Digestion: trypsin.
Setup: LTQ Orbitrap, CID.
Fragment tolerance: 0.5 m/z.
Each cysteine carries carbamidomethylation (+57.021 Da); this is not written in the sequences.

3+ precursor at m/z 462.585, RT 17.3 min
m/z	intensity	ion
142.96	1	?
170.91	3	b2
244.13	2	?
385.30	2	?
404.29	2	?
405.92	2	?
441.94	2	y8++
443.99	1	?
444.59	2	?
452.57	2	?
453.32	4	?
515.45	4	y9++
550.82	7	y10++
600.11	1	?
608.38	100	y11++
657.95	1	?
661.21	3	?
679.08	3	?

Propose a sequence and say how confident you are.
AVDAM(ox)IPVGRGQR (very strong, 99%)